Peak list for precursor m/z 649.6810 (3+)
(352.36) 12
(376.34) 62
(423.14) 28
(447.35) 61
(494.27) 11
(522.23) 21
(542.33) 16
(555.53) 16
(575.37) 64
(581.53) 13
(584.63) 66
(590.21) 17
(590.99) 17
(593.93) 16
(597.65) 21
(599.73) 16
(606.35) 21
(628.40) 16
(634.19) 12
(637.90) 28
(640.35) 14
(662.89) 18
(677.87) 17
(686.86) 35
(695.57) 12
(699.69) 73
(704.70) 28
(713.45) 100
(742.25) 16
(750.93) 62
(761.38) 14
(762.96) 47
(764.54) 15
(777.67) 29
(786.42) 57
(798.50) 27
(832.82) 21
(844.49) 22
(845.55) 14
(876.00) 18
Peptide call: FGFAVTIQHNAGEQAK[+229.1629] [confident]
Modifications: a TMT 6/10/11-plex tag on K16
Elemental formula: C85[13C]4H136N23[15N]O25
Theoretical neutral mass: 1946.0213 Da
Precursor error: -0.1 ppm
Matched intensity: 56%
Backbone bonds with an ion: 10 of 15
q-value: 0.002
Protein: NAD(P) transhydrogenase, mitochondrial (PAPYR_8461, B0F474)
Residues: 563-578
Observed mass: 1946.021 Da
Order not shown by the fragments: F1-F3, H9-A11, G12-E13
Peak annotations: 713.45 y11²⁺, 575.37 y3, 376.34 y1, 750.93 b14²⁺, 447.35 y2, 786.42 b15²⁺, 762.96 y12²⁺, 686.86 b13²⁺, 423.14 b4, 798.50 y13²⁺, 606.35 y9²⁺, 522.23 b5, 662.89 y10²⁺, 542.33 y8²⁺, 593.93 b11²⁺, 761.38 y5, 352.36 b3

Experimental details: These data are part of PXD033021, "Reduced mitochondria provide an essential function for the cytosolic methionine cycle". Taxonomy: Paratrimastix pyriformis. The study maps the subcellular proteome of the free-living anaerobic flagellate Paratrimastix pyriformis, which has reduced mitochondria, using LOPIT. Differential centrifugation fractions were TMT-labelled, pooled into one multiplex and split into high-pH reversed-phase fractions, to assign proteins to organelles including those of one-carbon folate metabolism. Recorded for this sample: material: cells; tmt channels: differential centrifugation subcellular fractions (LOPIT). The sample was digested using trypsin. MS2 spectra: CID, acquired on Orbitrap Fusion. Fragment masses are of low resolution, good to about 0.5 m/z.